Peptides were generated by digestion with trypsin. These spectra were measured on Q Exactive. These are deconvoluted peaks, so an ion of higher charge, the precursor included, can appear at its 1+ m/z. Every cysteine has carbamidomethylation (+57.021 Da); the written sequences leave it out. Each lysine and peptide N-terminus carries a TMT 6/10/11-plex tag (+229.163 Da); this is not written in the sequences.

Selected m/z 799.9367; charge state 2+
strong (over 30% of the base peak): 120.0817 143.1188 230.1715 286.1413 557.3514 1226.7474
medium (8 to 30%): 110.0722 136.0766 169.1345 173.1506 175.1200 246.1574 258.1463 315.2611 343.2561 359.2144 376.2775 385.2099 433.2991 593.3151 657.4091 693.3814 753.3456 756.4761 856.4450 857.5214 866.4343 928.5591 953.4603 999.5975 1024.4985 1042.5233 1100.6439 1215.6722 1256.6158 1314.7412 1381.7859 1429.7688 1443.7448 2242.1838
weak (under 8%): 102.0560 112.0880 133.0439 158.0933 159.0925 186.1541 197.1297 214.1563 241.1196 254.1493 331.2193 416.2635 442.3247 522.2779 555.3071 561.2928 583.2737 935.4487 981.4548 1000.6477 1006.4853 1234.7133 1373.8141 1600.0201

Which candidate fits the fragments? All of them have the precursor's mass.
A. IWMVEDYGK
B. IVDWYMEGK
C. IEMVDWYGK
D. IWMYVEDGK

B, i.e. IVDWYMEGK. Matched b and y ions per candidate: 4 for A, 9 for B, 4 for C and 4 for D.

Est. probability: 99%
Ions assigned: 230.1715 (tag ion) | 557.3514 (b3) | 376.2775 (y1) | 343.2561 (b1) | 136.0766 (Y immonium) | 1042.5233 (y6) | 315.2611 (a1) | 433.2991 (y2) | 1256.6158 (y8) | 693.3814 (y4) | 856.4450 (y5) | 159.0925 (W immonium) | 442.3247 (b2) | 102.0560 (E immonium)